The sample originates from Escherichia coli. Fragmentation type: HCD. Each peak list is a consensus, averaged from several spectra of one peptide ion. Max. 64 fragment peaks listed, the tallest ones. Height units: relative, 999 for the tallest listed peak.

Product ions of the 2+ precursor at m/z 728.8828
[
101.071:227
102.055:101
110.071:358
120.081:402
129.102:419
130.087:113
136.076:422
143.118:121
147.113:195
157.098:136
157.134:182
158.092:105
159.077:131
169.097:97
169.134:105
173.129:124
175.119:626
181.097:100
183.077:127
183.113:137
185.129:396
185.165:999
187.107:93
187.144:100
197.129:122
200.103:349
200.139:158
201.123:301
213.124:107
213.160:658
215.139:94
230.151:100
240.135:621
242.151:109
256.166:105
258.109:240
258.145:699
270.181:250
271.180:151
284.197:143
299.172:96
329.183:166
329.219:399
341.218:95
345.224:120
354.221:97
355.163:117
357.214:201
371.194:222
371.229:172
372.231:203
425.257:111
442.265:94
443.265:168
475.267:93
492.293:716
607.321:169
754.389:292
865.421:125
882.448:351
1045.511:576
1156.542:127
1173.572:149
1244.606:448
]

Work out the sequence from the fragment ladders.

Precursor m/z = 728.8828, charge = 2+, neutral mass = 1455.751 Da.

y series | from C-terminus | start H2O + H+ (19.018):
y1 175.119: +156.101 = R
y3 345.224: +170.105 = a gap that may be A + V, or G + L/I (this step gives no order)
y4 492.293: +147.069 = F
y5 607.321: +115.028 = D
y6 754.389: +147.068 = F
y7 882.448: +128.059 = Q
y8 1045.511: +163.063 = Y
y9 1173.572: +128.061 = Q
y10 1244.606: +71.034 = A
From the last y ion to the intact peptide (MH+): 212.15 = a gap that may be L/I + V (this step gives no order)

With a proton (1.007) as the starting point, the b ladder from the N-terminus reads:
b2 213.160: +212.153 = a gap that may be L/I + V (this step gives no order)
b3 284.197: +71.037 = A

These steps get as far as [gap 212.153]AQYQFDF[gap 170.105]R, leaving the gaps open.

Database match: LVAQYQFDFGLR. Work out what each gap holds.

Gap 212.153 -> LV (212.152)
Gap 170.105 -> GL (170.106)
Its calculated mass is 1455.751 Da, and the precursor gives 1455.751.

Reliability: 99%
Fragment ions:
* 101.071 = immonium Q
* 120.081 = immonium F
* 136.076 = immonium Y
* 158.092 = y1-NH3
* 175.119 = y1
* 185.165 = a2
* 200.103 = int AQ
* 213.160 = b2
* 271.180 = y2-NH3
* 284.197 = b3
* 299.172 = int VAQ
* 345.224 = y3
* 475.267 = y4-NH3
* 492.293 = y4
* 607.321 = y5
* 754.389 = y6
* 865.421 = y7-NH3
* 882.448 = y7
* 1045.511 = y8
* 1156.542 = y9-NH3
* 1173.572 = y9
* 1244.606 = y10